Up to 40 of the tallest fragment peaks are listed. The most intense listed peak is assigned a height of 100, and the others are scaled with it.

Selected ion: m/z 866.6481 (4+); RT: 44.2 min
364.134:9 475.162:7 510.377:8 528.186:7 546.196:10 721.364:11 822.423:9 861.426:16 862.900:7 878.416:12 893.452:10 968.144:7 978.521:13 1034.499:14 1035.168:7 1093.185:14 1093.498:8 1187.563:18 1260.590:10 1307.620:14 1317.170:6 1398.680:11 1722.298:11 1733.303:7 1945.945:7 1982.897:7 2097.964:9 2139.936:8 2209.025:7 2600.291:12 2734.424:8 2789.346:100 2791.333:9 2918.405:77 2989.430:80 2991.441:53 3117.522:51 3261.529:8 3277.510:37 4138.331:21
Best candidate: GEC[+57.0215]QAEGVLFFQGDREWFWDLATGTMKER
Assignment confidence: 90%
Theoretical neutral mass: 3462.5761 Da; Explained intensity: 64%; Bonds covered: 12 of 28; Protein match: Hemopexin (HPX, P02790); Taxon: Homo sapiens
Identified fragments:
475.162  b4
528.186  b5-H2O
546.196  b5
721.364  y6
822.423  y7
878.416  y21^3
893.452  y8
1093.185  y27^3
1260.590  y20^2
1307.620  y11
2097.964  y17
2139.936  b18-NH3
2209.025  y18-NH3
2789.346  y23
2918.405  y24
2989.430  y25
3117.522  y26
3277.510  y27

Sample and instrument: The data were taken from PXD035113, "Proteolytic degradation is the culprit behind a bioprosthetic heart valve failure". The sample originates from Homo sapiens. enzyme=trypsin. The instrument was maXis.